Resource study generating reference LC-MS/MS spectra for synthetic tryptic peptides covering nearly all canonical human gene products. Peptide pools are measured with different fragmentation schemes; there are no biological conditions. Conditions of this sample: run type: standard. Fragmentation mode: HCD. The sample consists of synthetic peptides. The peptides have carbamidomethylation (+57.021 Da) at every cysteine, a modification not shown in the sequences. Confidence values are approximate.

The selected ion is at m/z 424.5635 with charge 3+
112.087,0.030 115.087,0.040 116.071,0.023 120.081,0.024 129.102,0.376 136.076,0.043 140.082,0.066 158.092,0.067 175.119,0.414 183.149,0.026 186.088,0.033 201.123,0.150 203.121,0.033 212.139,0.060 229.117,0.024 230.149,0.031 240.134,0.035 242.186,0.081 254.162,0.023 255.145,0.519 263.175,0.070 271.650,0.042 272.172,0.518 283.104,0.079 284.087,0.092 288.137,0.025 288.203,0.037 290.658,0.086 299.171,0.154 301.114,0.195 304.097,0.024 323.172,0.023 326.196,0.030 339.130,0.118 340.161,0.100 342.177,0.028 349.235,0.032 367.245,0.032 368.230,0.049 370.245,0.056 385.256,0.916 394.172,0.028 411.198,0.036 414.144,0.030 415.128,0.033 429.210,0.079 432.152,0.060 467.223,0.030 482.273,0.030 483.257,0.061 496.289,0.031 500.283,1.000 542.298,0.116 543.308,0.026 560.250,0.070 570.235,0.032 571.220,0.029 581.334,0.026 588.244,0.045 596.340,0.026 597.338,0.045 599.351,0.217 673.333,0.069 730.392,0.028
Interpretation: LKQGDMVDLPR
Est. probability: 98%
Could also be: none
Elemental formula: C54H94N16O17S
Precursor error: -1.3 ppm
Bond coverage: 8 of 10
Fragment annotation:
| m/z | ion |
|---|---|
| 112.09 | imm(R-NH3) |
| 158.09 | y1-NH3+ |
| 175.12 | y1+ |
| 186.09 | QG internal |
| 201.12 | DL-CO internal |
| 229.12 | DL internal |
| 242.19 | b2+ |
| 254.16 | y2-H2O+ |
| 255.15 | y2-NH3+ |
| 271.65 | b5++ |
| 272.17 | y2+ |
| 301.11 | QGD internal |
| 304.10 | GDM internal |
| 367.25 | y3-H2O+ |
| 368.23 | y3-NH3+ |
| 370.25 | b3+ |
| 385.26 | y3+ |
| 429.21 | KQGD internal |
| 432.15 | QGDM internal |
| 482.27 | y4-H2O+ |
| 483.26 | y4-NH3+ |
| 500.28 | y4+ |
| 542.30 | b5+ |
| 599.35 | y5+ |
| 673.33 | b6+ |
| 730.39 | y6+ |